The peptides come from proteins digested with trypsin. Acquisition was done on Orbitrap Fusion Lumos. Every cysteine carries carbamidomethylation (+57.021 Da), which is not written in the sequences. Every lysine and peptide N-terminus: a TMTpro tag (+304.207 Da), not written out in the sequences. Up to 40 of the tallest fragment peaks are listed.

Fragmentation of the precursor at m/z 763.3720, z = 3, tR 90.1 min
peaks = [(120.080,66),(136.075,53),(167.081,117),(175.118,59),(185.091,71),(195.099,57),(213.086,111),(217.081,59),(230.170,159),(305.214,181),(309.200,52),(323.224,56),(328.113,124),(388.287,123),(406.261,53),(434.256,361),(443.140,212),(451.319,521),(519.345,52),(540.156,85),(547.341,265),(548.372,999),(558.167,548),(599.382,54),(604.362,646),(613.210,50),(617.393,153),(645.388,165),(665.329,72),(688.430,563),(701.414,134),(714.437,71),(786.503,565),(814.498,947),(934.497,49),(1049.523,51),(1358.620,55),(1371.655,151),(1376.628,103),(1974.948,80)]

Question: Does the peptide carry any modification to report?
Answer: Yes, it has phosphorylation on S13.

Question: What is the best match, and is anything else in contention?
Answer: ELGPLPDDDDMAS[Phospho]PK (prob. 99%)

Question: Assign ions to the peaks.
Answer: {"y1": 451.319, "y2": 548.372, "b1": 434.256, "b2": 547.341, "b3": 604.362, "b4": 701.414, "b5": 814.498, "b10": 1371.655, "y3-H3PO4": 617.393, "y3-H3PO4++": 309.200, "y4-H3PO4": 688.430, "y6-H3PO4": 934.497, "y7-H3PO4": 1049.523, "y10-H3PO4": 1376.628, "a1": 406.261, "a2": 519.345, "a5": 786.503, "PD-CO internal": 185.091, "PD internal": 213.086, "PDD internal": 328.113, "PDDD internal": 443.140, "PDDDD internal": 558.167, "whole tag": 305.214}

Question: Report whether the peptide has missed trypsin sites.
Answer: Zero missed sites.

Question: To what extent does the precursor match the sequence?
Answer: The theoretical value, m/z 763.3720, yields a relative error of +0.1 ppm.